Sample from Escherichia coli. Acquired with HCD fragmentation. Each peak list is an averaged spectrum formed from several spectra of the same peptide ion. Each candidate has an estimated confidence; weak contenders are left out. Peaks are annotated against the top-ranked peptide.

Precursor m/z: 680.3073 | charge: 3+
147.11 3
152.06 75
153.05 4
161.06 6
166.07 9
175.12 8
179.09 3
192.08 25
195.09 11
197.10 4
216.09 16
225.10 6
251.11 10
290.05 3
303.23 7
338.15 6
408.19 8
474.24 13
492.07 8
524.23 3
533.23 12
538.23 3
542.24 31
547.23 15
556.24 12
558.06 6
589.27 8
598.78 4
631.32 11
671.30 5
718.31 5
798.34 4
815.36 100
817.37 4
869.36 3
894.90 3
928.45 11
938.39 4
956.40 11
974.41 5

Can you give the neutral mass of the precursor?
With 1.00728 as the proton mass, (m/z − 1.00728) × 3 = 2037.900 Da.

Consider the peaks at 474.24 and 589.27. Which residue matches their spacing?
The gap is 115.03, which matches aspartate (D), residue mass 115.03.

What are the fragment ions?
y1 +R 175.12
y4 +NNA 474.24
y5 +D 589.27
y6 +E 718.31
y7 +P 815.36
y7²⁺ 408.19
y8 +L 928.45
y16²⁺ 894.90
b2 +(+42.01)-AH 251.11
b3 +S 338.15
b9 974.41
b10²⁺ +H 556.24
y7-NH3 798.34
b8-H2O 869.36
b9-H2O 956.40
b10-H2O²⁺ 547.23
HS-CO internal 197.10
HS internal 225.10

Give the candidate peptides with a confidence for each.
(+42.01)-AHSHSHTSSHLPEDNNAR
Match confidence: secure, 99%
Other candidates: none close

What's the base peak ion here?
The peak at m/z 815.36 is the ion y7, which here means the last 7 residues (PEDNNAR), charge 1+.

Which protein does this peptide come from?
Zinc transporter ZitB (zitB, P75757), residues 2 to 19.

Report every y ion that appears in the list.
y1, y4, y5, y6, y7, y8 and y16.

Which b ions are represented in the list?
b2, b3, b9 and b10.